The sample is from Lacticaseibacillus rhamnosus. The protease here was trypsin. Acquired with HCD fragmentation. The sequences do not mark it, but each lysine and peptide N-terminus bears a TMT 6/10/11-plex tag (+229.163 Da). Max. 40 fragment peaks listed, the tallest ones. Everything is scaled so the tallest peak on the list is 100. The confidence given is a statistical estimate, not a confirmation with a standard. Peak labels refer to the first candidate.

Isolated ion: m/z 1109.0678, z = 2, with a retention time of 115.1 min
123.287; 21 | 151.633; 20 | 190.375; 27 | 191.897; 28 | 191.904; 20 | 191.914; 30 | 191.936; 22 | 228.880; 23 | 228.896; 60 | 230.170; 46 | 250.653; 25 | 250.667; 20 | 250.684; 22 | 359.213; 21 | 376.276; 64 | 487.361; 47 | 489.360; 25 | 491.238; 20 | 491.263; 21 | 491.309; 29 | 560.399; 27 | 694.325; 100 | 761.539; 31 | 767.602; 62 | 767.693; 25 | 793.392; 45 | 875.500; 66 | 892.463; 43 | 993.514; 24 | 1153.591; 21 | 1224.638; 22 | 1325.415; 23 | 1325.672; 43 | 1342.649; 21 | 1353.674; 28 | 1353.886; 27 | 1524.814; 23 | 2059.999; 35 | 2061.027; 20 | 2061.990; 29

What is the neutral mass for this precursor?
In daltons, 2216.121, from (m/z − 1.00728) × 2.

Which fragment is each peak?
376.276: y_1+ +K, 489.360: y_2+ +L, 560.399: y_3+ +A, 875.500: y_6+ +GEE, 1153.591: y_8+ +YD, 1224.638: y_9+ +A, 1325.672: y_10+ +T, 359.213: b_1+ +E, 694.325: b_4+ +GYD, 793.392: b_5+ +V, 892.463: b_6+ +V, 993.514: b_7+ +T, 1342.649: b_10+ +AYD, 230.170: tag ion

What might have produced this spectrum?
EGYDVVTAYDGEEALK
Probability correct: 0.99

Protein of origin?
Transcriptional regulatory protein WalR (BWR10_13780, A0A0D6U9M2), residues 25 to 40.

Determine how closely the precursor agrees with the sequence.
Theoretical m/z = 1109.0700, thus error = -2.0 ppm.

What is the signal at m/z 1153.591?
The ion at m/z 1153.591 is y_8+, corresponding to the last 8 residues (YDGEEALK), charge 1+.

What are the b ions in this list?
b1, b4, b5, b6, b7 and b10.